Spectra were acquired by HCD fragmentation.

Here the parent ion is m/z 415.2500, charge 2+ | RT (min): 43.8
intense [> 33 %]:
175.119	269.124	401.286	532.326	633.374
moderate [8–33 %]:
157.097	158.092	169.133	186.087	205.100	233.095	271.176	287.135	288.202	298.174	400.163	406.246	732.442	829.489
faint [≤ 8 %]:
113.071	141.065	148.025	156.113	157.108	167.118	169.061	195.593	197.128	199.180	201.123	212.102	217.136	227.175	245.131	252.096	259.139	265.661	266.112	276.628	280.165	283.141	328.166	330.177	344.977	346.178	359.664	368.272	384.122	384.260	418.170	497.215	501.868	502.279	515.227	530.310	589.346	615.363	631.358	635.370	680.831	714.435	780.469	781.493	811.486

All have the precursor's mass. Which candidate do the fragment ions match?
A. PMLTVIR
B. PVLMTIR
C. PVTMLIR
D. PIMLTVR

PVTMLIR, choice C. A count of matched b and y ions gives 3 for A, 5 for B, 8 for C and 2 for D.

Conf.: 99%
Fragment ions: y5 = 633.374; y3 = 401.286; y4 = 532.326; y1 = 175.119; y2 = 288.202; a2 = 169.133; y1-NH3 = 158.092; y2-NH3 = 271.176; int TM-CO = 205.100; precursor = 829.489; int TM = 233.095; precursor-H2O 2+ = 406.246; y6 = 732.442; b3 = 298.174; b3-H2O = 280.165; y3-NH3 = 384.260; b2 = 197.128; y6-H2O = 714.435; int LI-CO = 199.180; y5-H2O = 615.363; int TML = 346.178; int ML-CO = 217.136; int LI = 227.175; int ML = 245.131; int VT = 201.123; int TML-H2O = 328.166; y1-H2O = 157.108